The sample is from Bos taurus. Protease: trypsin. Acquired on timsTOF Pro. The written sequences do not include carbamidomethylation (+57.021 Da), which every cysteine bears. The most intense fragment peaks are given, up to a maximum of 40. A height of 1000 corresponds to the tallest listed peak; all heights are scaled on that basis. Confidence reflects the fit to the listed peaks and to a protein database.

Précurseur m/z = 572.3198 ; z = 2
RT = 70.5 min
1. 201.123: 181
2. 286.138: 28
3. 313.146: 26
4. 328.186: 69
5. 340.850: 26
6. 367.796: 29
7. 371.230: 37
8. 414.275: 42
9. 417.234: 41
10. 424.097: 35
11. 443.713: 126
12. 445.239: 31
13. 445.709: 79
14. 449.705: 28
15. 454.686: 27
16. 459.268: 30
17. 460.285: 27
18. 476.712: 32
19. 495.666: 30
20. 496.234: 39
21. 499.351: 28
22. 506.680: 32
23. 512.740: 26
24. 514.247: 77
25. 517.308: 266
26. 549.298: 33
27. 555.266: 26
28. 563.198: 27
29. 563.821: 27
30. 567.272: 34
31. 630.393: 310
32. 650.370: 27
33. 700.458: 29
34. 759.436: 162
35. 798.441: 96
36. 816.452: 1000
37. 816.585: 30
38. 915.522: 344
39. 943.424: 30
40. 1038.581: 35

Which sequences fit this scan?
DLVGELGTAIR [99%]

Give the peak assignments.
201.123 → a2
286.138 → int(VGE)
328.186 → b3
460.285 → y4
496.234 → b5-H2O
514.247 → b5
517.308 → y5
630.393 → y6
759.436 → y7
798.441 → y8-H2O
816.452 → y8
915.522 → y9

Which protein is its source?
Tissue alpha-L-fucosidase (FUCA1, Q2KIM0), residues 166 to 176.

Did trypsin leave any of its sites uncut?
No missed cleavages.